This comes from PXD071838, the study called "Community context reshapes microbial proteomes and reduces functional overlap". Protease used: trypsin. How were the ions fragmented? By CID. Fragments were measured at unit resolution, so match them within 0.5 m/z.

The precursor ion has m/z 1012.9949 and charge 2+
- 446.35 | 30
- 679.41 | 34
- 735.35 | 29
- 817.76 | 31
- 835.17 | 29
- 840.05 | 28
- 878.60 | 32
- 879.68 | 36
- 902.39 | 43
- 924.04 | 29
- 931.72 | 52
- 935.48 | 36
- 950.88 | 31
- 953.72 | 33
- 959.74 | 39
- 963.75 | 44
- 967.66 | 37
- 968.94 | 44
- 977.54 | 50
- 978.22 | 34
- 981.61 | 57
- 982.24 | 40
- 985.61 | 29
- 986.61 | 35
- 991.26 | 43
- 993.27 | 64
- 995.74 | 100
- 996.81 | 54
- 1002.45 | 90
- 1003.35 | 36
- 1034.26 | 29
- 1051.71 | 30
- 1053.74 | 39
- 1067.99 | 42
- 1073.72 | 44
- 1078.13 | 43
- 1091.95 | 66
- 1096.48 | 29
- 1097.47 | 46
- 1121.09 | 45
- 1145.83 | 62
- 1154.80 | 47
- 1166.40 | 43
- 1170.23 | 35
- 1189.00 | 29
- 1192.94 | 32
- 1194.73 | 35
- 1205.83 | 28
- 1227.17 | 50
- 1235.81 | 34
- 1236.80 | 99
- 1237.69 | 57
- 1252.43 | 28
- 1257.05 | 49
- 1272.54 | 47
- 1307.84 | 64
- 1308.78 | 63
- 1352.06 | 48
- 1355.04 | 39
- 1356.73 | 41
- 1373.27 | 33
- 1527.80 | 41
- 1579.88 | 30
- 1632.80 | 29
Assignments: 446.35: y4, 931.72: y8, 1073.72: y10, 1236.80: y11, 1307.84: y12, 1579.88: b14, 985.61: y9-17, 1205.83: b11-18, 1237.69: y11 M+1, 1308.78: y12 M+1
Candidate sequences: {"DVDQFLAYAAEENLEAVK": "90%"}
Mass error: +0.7 ppm
Bond coverage: 5 of 17
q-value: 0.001
Protein's organism: Butyrivibrio fibrisolvens